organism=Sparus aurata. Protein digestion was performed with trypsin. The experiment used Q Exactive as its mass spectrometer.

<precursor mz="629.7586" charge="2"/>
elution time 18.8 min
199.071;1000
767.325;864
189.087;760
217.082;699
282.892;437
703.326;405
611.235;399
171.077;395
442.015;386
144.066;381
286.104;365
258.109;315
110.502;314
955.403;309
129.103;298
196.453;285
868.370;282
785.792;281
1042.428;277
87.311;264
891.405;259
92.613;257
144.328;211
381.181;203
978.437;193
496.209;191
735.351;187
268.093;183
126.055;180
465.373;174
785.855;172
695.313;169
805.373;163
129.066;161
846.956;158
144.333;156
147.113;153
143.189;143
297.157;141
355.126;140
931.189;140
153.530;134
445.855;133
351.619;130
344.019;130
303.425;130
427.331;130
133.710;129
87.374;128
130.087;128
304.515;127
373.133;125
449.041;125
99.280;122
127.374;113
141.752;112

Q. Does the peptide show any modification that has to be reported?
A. Yes, the peptide is modified: oxidation on M11.

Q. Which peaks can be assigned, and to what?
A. {"y1 +K": 147.113, "y3 +SM[+15.9949]": 381.181, "y4 +D": 496.209, "y5 +D": 611.235, "y7 +GV": 767.325, "y8 +T": 868.370, "y9 +S": 955.403, "y10 +S": 1042.428, "b2 +DT": 217.082, "y1-H2O": 129.103, "y1-NH3": 130.087, "y7-CH4SO": 703.326, "y9-CH4SO": 891.405, "y10-CH4SO": 978.437, "b2-H2O": 199.071, "b3-H2O": 286.104, "b4-H2O": 373.133, "a2": 189.087}

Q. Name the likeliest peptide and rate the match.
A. DTSSTGVDDSM[+15.9949]K, near certain, 99%